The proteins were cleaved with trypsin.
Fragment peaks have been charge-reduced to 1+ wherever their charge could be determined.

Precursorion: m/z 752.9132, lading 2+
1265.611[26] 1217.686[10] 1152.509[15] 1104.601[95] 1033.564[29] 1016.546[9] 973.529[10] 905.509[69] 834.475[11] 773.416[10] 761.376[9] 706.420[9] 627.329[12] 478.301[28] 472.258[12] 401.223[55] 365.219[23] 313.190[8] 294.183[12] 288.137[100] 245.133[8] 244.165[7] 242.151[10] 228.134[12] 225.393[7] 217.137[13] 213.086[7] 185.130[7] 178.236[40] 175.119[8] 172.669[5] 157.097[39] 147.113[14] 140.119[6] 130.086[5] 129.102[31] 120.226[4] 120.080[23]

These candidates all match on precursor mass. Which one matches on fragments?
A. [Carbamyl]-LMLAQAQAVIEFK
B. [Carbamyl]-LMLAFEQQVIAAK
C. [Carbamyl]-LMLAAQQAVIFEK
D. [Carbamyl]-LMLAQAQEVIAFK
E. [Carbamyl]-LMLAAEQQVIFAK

Best fit: D
Count of matched b and y ions: 12 for A, 8 for B, 10 for C, 14 for D and 10 for E.

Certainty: 0.90
Assigned peaks: b2 at 288.137; y10 at 1104.601; y8 at 905.509; b3 at 401.223; b1 at 157.097; a1 at 129.102; y9 at 1033.564; y4 at 478.301; y3 at 365.219; imm. F at 120.080; y1 at 147.113; int ML-CO at 217.137; y2 at 294.183; b4 at 472.258; y7 at 834.475; y11 at 1217.686; y6 at 706.420; y9-NH3 at 1016.546; int ML at 245.133; int LA at 185.130; y1-NH3 at 130.086